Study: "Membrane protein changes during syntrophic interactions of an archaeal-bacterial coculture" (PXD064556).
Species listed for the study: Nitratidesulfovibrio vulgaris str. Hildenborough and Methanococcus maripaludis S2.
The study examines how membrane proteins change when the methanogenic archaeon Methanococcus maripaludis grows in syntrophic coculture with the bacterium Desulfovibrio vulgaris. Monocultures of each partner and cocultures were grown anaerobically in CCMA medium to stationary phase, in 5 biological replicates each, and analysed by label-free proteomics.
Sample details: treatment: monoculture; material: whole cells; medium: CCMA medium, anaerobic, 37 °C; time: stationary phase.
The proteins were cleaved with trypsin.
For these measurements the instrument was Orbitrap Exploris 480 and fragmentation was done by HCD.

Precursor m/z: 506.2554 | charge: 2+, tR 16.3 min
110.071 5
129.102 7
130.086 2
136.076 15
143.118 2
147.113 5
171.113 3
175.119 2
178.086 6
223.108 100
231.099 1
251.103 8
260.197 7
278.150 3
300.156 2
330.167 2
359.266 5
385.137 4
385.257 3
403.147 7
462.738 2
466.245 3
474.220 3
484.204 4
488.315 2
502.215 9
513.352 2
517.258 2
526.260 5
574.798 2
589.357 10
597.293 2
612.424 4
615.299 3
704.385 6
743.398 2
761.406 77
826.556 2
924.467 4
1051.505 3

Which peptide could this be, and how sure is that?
{"SYGDTEVLK": "99%"}

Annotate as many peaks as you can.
[(129.102, "y1-H2O"), (130.086, "y1-NH3"), (136.076, "immonium Y"), (147.113, "y1"), (223.108, "a2"), (231.099, "int TE"), (251.103, "b2"), (260.197, "y2"), (330.167, "int TEV"), (359.266, "y3"), (403.147, "int GDTE"), (462.738, "y8 2+"), (589.357, "y5"), (704.385, "y6"), (743.398, "y7-H2O"), (761.406, "y7"), (924.467, "y8")]